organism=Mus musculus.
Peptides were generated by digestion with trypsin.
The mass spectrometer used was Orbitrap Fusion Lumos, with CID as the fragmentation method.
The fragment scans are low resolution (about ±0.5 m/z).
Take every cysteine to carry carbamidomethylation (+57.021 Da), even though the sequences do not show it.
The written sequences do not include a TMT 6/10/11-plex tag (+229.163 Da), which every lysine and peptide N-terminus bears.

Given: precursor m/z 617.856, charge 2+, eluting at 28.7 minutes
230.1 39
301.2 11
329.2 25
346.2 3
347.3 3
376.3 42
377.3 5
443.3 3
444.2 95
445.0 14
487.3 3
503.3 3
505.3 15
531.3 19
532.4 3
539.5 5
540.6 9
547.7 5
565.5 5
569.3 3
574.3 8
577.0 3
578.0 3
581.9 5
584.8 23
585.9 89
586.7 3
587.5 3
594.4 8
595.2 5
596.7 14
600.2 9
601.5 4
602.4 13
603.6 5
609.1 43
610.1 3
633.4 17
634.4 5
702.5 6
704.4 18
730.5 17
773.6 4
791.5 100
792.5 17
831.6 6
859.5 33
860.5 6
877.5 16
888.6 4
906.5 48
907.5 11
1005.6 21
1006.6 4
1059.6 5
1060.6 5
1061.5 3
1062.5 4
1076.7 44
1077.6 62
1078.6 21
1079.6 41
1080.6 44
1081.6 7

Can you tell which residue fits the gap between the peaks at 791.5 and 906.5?
The gap equals 115.0 and corresponds to aspartate (D), which has a residue mass of 115.0.

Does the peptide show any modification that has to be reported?
None.

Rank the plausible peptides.
VDSAQEK
Match probability: 0.99
Other candidates: none in contention

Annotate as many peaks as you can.
a1 301.2 | b1 329.2 | y1 376.3 | y1 13C 377.3 | b2 444.2 | y2-H2O 487.3 | a3 503.3 | y2 505.3 | b3 531.3 | b3 13C 532.4 | a4 574.3 | b4 602.4 | precursor-H2O^2 609.1 | y3 633.4 | y3 13C 634.4 | a5 702.5 | y4 704.4 | b5 730.5 | y5 791.5 | y5 13C 792.5 | b6 859.5 | b6 13C 860.5 | y6 906.5 | y6 13C 907.5